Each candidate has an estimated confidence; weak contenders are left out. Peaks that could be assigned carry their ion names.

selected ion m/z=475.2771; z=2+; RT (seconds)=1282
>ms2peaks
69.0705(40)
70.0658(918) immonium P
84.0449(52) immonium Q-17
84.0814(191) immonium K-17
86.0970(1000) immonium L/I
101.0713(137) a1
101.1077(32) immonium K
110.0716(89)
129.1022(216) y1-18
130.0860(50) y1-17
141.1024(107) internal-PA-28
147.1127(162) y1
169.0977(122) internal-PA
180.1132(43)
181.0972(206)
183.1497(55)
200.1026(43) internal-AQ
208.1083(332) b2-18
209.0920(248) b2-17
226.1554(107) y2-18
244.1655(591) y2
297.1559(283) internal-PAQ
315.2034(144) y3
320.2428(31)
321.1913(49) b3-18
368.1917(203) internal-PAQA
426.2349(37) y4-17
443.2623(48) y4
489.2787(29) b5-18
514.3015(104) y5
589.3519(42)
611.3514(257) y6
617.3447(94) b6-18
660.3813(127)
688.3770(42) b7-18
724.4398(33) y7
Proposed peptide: QPIPAQAPK, 0.99
Mods: none
Formula: C43H72N12O12
Error: +0.4 ppm
Intensity explained: 90%
Bond coverage: 7 of 8
Order not fixed by the main ion series: Q1-P2

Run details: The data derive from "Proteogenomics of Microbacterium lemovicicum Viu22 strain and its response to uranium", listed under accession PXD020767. Species of origin: Microbacterium sp. LEw-1055. Sample details: strain: Viu22. The protease here was trypsin. Data acquired on Q Exactive HF.